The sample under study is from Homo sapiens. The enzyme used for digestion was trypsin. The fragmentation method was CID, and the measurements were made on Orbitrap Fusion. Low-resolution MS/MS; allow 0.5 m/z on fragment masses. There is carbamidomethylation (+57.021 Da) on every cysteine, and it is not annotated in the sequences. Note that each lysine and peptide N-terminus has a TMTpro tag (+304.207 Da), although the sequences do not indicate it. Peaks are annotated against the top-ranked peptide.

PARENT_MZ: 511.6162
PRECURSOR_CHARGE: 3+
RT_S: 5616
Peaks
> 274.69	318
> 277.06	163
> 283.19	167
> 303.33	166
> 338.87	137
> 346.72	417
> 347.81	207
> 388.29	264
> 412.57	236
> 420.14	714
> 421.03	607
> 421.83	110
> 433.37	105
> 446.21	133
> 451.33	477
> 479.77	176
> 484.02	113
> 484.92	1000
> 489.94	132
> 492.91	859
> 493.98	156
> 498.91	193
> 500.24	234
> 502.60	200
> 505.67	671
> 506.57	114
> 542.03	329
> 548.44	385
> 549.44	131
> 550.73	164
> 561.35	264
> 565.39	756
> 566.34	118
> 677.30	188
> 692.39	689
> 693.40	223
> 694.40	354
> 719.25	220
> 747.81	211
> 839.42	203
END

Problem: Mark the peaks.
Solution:
mz,ion
451.33,y1
565.39,y2
283.19,y2++
694.40,y3
550.73,y6++
561.35,b2
692.39,b3
839.42,b4
420.14,b4++
484.92,b5++
542.03,b6++
433.37,b1 or y1-H2O
505.67,p-H2O+++
566.34,y2 13C
693.40,b3 13C

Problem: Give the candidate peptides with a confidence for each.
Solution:
- QQMFENK (99%)